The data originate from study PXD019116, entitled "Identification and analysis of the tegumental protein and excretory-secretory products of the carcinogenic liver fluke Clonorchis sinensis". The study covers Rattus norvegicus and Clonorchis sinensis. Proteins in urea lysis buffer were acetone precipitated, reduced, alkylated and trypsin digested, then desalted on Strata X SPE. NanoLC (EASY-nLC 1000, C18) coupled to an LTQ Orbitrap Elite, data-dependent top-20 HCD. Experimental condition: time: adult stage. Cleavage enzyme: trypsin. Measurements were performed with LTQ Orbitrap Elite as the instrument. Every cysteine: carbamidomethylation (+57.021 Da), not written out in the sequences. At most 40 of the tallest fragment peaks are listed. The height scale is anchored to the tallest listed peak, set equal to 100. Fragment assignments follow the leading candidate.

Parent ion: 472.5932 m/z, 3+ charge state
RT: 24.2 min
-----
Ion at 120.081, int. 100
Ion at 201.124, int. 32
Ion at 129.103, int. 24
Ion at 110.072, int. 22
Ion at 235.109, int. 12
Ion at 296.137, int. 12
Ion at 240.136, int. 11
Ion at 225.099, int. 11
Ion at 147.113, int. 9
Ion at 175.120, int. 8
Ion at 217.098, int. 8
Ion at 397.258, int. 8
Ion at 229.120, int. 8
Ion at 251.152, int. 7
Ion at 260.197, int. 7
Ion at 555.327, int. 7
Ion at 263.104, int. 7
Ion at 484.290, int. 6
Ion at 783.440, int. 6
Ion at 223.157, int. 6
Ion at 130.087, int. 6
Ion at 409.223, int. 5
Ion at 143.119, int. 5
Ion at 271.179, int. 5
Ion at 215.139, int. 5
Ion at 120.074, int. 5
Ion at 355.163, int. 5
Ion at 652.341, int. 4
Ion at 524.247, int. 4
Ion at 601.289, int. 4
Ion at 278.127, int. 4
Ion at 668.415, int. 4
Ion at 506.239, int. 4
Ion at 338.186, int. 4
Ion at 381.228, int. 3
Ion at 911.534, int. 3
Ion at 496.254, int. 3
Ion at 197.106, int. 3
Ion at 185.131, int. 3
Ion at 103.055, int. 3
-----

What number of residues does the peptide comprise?
12 residues in total.

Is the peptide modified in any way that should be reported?
No, none.

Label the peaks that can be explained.
120.081 Imm-F, 201.124 internal-DL-CO, 129.103 y1-H2O, 110.072 Imm-H, 235.109 a2, 296.137 internal-ASH, 225.099 internal-SH, 147.113 y1, 397.258 y3, 229.120 internal-DL, 251.152 internal-HI, 260.197 y2, 555.327 y5, 263.104 b2, 484.290 y4, 783.440 y7, 223.157 internal-HI-CO, 130.087 y1-NH3, 409.223 internal-IASH, 278.127 internal-ASH-H2O, 668.415 y6, 338.186 internal-SHI, 911.534 y8, 197.106 internal-SH-CO, 185.131 internal-IA

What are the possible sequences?
FDLEKDIASHIK
How sure: confident

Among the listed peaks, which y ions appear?
y1, y2, y3, y4, y5, y6, y7 and y8.

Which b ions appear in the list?
b2.